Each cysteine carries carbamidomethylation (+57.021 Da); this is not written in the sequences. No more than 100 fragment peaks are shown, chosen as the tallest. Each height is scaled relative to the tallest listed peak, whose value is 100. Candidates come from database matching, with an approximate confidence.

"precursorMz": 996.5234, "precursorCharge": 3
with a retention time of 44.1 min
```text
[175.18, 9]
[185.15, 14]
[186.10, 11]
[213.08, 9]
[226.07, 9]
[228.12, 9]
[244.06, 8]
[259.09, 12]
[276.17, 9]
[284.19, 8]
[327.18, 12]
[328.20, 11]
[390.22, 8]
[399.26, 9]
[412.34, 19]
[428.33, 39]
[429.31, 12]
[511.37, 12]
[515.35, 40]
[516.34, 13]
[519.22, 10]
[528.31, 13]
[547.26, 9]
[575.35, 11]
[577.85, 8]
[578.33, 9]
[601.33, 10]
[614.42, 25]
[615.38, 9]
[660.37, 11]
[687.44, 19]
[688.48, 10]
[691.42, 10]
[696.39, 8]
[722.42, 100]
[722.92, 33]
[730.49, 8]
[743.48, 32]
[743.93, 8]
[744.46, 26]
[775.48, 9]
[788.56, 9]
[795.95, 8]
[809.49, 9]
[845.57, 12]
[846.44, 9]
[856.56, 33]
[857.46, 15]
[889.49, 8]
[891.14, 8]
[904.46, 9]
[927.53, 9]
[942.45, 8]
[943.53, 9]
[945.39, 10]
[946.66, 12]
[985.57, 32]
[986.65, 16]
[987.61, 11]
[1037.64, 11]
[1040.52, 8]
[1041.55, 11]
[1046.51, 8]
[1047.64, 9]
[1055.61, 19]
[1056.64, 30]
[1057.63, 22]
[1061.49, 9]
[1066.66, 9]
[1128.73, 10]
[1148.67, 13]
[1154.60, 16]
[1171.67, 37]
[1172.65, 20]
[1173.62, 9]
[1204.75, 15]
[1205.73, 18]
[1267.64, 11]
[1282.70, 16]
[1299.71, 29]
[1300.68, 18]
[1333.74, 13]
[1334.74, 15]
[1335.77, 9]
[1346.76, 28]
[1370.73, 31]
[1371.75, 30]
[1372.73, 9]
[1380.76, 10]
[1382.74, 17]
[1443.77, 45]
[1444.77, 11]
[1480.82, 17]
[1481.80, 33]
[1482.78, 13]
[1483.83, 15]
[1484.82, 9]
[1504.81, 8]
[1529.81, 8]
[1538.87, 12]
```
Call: FKNPNPQTLSYTLIAQDAEIEVSPGVR
Probability: 99%
Chemical formula: C133H211N35O43
Share of listed intensity explained: 41%
Precursor neutral mass: 2986.548 Da
Stretches of unproven order: F1-K2, P4-N5, P6-T8, S10-T12, P24-V26
Peak labels:
- y1, 175.18
- y4, 428.33
- y5, 515.35
- y6, 614.42
- y7, 743.48
- y8, 856.56
- y9, 985.57
- y10, 1056.64
- y11, 1171.67
- y12, 1299.71
- y13, 1370.73
- y14, 1483.83
- b2, 276.17
- b3, 390.22
- b5, 601.33
- b8, 927.53
- b9, 1040.52
- b12^2, 696.39
- b13, 1504.81
- b19^2, 1066.66
- y11-NH3, 1154.60
- y12-NH3, 1282.70
- b13-H2O^2, 743.93
- b14^2 or b7-NH3, 809.49
- y4 M+1, 429.31
- y5 M+1, 516.34
- y6 M+1, 615.38
- y8 M+1, 857.46
- y9 M+1, 986.65
- y10 M+1, 1057.63
- y11 M+1, 1172.65
- y12 M+1, 1300.68
- y13 M+1, 1371.75
- y14 M+1, 1484.82

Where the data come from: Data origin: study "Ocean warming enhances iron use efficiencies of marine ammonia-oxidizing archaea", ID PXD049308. The sample material stems from Nitrosopumilus maritimus SCM1. Experimental condition: strain: SCM1; material: whole cells; medium: trace metal clean medium with 1 mM ammonia. Enzyme: trypsin. Tandem mass spectra were obtained on Orbitrap Fusion. Fragments were measured at unit resolution, so match them within 0.5 m/z.